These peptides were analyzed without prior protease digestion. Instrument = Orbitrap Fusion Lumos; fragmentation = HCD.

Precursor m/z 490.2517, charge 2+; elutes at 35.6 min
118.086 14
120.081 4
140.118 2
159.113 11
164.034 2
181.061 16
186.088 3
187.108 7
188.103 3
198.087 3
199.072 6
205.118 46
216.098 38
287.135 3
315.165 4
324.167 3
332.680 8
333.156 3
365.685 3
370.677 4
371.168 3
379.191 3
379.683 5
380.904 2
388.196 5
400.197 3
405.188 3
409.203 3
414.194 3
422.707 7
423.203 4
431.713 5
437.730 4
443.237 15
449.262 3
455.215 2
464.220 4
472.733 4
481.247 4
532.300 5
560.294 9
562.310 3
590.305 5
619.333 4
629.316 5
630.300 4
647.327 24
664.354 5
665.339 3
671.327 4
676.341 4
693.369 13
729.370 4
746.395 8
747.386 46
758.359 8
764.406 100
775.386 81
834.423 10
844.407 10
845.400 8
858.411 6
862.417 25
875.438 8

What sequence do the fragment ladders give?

Charge 2+ and m/z 490.2517 put the neutral mass of the precursor at 978.489 Da.

Beginning at water plus a proton (19.018), read the y ions from the C-terminus:
y1 118.086: +99.068 = V
y2 205.118: +87.032 = S
y? 693.369: +488.251 = unidentified residues
y? 764.406: +71.037 = A
What remains between the final y ion and the whole peptide (MH+)? 215.09 = possibly N + T, or Q + S (order not shown)

b series from the N-terminal end, starting value H+ (1.007):
b2 216.098: +215.091 = possibly N + T, or Q + S (order not shown)
b3 287.135: +71.037 = A
b4 443.237: +156.102 = R
b5 590.305: +147.068 = F
b6 647.327: +57.022 = G
b7 775.386: +128.059 = Q
b8 862.417: +87.031 = S
From the final b ion to the whole peptide (MH+ minus water): 99.07 = V

Together the steps give <gap 215.091>ARFGQSV, with each open stretch written as its mass.

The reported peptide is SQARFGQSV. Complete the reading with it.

SQ accounts for the 215.091 gap (calc. 215.091).
Peptide mass: 978.488 Da (calculated).

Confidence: 99%
Annotated peaks: y1 (118.086), imm. F (120.081), GQ internal (186.088), y2-H2O (187.108), a2 (188.103), b2-H2O (198.087), b2-NH3 (199.072), y2 (205.118), b2 (216.098), b3 (287.135), y3-H2O (315.165), b6^2 (324.167), FGQ internal (333.156), b7-H2O^2 (379.191), b7-NH3^2 (379.683), b7^2 (388.196), b8-H2O^2 (422.707), b8-NH3^2 (423.203), b8^2 (431.713), y8-H2O^2 (437.730), b4 (443.237), p-H2O^2 (481.247), a5 (562.310), b5 (590.305), a6 (619.333), b6-H2O (629.316), b6-NH3 (630.300), b6 (647.327), y6-NH3 (676.341), y6 (693.369), y7-H2O (746.395), y7-NH3 (747.386), b7-NH3 (758.359), y7 (764.406), b7 (775.386), a8 (834.423), b8-H2O (844.407), b8 (862.417), y8-NH3 (875.438)